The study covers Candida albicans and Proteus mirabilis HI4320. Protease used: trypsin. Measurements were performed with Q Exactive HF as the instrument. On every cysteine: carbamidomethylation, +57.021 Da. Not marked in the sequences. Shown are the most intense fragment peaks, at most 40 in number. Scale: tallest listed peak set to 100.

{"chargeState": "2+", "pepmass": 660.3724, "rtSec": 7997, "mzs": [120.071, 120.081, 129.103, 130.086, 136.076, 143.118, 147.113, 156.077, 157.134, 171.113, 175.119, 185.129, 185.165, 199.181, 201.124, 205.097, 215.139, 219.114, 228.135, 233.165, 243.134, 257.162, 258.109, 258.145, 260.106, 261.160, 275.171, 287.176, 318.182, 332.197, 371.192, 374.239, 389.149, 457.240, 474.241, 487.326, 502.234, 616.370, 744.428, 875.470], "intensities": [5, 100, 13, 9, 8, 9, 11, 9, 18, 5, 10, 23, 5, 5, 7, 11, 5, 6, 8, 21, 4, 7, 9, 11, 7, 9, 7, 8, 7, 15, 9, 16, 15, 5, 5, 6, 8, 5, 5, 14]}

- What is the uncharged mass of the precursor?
  With 1.00728 as the proton mass, (m/z − 1.00728) × 2 = 1318.730 Da.

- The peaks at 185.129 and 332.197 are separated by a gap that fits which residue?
  The match is phenylalanine (F): gap 147.068, residue mass 147.068.

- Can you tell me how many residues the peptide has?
  The peptide is 11 residues long.

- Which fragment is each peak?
  120.08: immonium F, 129.10: y1-H2O, 130.09: y1-NH3, 147.11: y1, 157.13: a2, 185.13: b2, 215.14: EI-CO internal, 219.11: AF internal, 228.14: VQ internal, 233.17: FL-CO internal, 243.13: EI internal, 257.16: y2-H2O, 258.11: QE internal, 258.15: y2-NH3, 260.11: MQ internal, 261.16: FL internal, 275.17: y2, 332.20: b3, 371.19: QEI internal, 374.24: y3, 389.15: MQE internal, 487.33: y4, 502.23: LMQE internal, 616.37: y5, 744.43: y6, 875.47: y7

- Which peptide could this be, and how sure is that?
  LAFLMQEIVQK
ID confidence: secure

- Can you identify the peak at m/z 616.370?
  m/z 616.370 is y5: the last 5 residues (EIVQK), charge 1+.

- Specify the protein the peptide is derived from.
  Lipoprotein (PMI0112, B4EU50, Proteus mirabilis), residues 76 to 86.

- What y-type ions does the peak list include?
  y1, y2, y3, y4, y5, y6 and y7.

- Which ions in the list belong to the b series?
  b2 and b3.